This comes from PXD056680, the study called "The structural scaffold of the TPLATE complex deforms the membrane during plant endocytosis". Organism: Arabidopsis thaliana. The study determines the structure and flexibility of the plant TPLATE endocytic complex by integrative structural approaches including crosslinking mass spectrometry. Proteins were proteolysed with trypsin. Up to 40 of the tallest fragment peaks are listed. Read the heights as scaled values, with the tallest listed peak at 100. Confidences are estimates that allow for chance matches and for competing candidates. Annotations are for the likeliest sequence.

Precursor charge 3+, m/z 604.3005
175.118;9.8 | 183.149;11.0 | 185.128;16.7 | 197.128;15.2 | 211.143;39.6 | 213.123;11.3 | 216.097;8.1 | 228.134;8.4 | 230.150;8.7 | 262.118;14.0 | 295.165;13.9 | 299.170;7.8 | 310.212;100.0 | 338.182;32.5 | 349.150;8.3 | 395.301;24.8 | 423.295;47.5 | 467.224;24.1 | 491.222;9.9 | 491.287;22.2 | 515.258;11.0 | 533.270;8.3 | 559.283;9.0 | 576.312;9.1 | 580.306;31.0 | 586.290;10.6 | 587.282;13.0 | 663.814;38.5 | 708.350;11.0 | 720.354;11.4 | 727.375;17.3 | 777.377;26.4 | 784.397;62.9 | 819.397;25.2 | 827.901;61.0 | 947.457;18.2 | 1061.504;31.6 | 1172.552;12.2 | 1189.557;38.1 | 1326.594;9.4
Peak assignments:
175.118  y1
216.097  TN internal
228.134  NL internal
230.150  a2
338.182  y2
467.224  y3
580.306  y4
663.814  y10++
720.354  y11++
727.375  y5
777.377  y12++
784.397  y6
827.901  y13++
947.457  y7
1061.504  y8
1189.557  y9
Putative IDs: {"[+57.0215]-VTNLHQNYGFIEYR": "very likely, 85%", "something else": "long shot, 15%"}
Modifications: carbamidomethylation on the N-terminus
Molecular formula: C82H119N23O24
Calculated mass: 1809.8798 Da
Explained intensity: 48%
Bonds covered: 13 of 13
Measured neutral mass: 1809.880 Da